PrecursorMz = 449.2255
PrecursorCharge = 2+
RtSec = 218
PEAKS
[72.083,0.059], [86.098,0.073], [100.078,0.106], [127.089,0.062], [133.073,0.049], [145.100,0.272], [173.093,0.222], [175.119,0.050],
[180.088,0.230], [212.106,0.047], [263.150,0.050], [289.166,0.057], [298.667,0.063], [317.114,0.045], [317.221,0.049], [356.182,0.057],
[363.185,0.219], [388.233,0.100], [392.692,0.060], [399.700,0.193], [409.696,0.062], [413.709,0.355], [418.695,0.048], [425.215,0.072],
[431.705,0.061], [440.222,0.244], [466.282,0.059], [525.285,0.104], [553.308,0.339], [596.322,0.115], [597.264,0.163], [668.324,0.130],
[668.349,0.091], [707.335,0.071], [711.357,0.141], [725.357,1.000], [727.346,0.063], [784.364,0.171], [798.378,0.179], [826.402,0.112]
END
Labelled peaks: 466.282 y3; 553.308 y4; 668.324 y5; 725.357 y6; 363.185 y6++; 826.402 y7; 413.709 y7++; 173.093 b2; 707.335 y6-H2O; 212.106 b3-H2O; 145.100 a2; 440.222 p-H2O++
Best match: ATGDSYRK
Reliability: 0.99
Mods: none | Chemical formula: C37H60N12O14 | Theoretical neutral mass: 896.4352 Da | Share of listed intensity explained: 54% | Bond coverage: 5 of 7 | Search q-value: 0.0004 | Observed mass: 896.436 Da | Stretches of unproven order: Y6-K8

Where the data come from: Origin (species): Streptomyces globisporus. Streptomyces isolates from the rhizosphere of wild medicinal plants are screened for novel bioactive compounds, with shotgun proteomics used to support discovery and characterization. Isolates were grown in ISP-4 broth for three days and their intracellular proteins were profiled. The protease here was trypsin. MS used: TripleTOF 5600.